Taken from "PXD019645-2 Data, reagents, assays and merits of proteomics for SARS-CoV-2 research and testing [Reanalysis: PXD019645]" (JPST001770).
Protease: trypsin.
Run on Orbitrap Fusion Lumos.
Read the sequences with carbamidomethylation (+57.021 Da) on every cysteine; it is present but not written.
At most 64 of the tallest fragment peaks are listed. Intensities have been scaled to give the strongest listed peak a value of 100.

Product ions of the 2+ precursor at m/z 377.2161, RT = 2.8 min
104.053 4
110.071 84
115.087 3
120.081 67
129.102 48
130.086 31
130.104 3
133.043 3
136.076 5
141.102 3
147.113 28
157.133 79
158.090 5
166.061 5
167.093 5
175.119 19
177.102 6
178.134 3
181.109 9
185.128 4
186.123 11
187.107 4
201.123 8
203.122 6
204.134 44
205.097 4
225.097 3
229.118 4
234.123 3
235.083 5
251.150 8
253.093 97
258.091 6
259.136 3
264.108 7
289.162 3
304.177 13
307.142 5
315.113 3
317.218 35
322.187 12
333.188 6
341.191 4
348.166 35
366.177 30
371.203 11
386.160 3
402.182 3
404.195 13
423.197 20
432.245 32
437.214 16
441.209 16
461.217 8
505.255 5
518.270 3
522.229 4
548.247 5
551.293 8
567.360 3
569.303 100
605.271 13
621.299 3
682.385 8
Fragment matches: {"147.113": "y1", "204.134": "y2", "317.218": "y3", "432.245": "y4", "569.303": "y5", "682.385": "y6", "185.128": "b2", "322.187": "b3", "437.214": "b4", "129.102": "y1-H2O", "130.086": "y1-NH3", "186.123": "y2-H2O", "187.107": "y2-NH3", "551.293": "y5-H2O", "333.188": "y6-NH3++", "304.177": "b3-H2O", "157.133": "a2", "201.123": "int DL-CO", "225.097": "int HD-CO", "229.118": "int DL", "251.150": "int IH", "253.093": "int HD", "366.177": "int IHD", "423.197": "int HDLG", "110.071": "imm H", "130.104": "y1-H2O M+1"}
Suggested sequence: AIHDLGK
Reliability: near certain, 99%
Monoisotopic mass: 752.4181 Da
Cleavages seen: 6 of 6
Measured neutral mass: 752.418 Da
Order taken from the database: none